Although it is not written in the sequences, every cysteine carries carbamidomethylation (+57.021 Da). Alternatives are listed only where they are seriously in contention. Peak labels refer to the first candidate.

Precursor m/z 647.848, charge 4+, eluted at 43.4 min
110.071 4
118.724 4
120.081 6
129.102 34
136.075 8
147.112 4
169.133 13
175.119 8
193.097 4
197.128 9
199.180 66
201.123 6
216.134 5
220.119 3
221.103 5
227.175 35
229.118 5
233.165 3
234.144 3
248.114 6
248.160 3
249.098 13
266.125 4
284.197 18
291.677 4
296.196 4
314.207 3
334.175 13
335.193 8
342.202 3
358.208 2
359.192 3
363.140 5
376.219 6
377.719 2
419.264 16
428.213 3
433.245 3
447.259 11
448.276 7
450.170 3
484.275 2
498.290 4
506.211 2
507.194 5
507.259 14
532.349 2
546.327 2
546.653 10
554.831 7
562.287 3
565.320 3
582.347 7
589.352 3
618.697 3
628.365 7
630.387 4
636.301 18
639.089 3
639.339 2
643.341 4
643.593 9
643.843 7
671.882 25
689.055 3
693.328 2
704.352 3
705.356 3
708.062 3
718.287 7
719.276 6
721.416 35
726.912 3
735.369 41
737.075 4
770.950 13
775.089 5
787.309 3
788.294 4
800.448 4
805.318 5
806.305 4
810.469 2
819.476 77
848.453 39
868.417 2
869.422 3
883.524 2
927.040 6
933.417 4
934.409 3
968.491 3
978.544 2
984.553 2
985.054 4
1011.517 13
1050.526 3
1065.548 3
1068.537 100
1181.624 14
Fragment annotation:
y1: 175.119
y5: 582.347
y5++: 291.677
y7++: 377.719
y10++: 498.290
y11++: 554.831
y12++: 628.365
y13++: 671.882
y14++: 721.416
y15++: 770.950
y16++: 819.476
y16+++: 546.653
y17++: 883.524
y17+++: 589.352
y18++: 927.040
y19++: 984.553
y20+++: 689.055
y21+++: 708.062
y22+++: 737.075
y23+++: 775.089
b2: 266.125
b19++: 968.491
y5-NH3: 565.320
y10-NH3: 978.544
y16-H2O++: 810.469
b2-H2O: 248.114
b2-NH3: 249.098
b3-NH3: 363.140
b4-NH3: 450.170
b5-H2O: 506.211
b5-NH3: 507.194
b7-H2O: 718.287
b7-NH3: 719.276
b8-H2O: 805.318
b8-NH3: 806.305
b9-H2O: 933.417
p-H2O++++: 643.341
p-NH3++++: 643.593
int. PVV: 296.196
int. VSF: 334.175
int. PN[+0.9840]SK: 428.213
int. VVSF: 433.245
int. VSFI: 447.259
imm. H: 110.071
imm. F: 120.081
p-NH3++++ iso1: 643.843
y19++ iso1: 985.054
Proposed peptides: {"QHNSGPN[+0.9840]SKPVVSFIAGLTAPPGRR": 0.95}
Chemical formula: C113H182N36O34; Calculated mass: 2587.3619 Da; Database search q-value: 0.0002; Precursor neutral mass: 2587.363 Da; Order taken from the database: Q1-H2, A16-L18, P21-R24

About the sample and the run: Organism: Homo sapiens. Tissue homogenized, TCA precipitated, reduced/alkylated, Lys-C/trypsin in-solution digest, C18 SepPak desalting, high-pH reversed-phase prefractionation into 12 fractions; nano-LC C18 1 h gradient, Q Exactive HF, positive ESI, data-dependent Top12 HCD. Proteolytic enzyme: trypsin. Fragmentation used: HCD.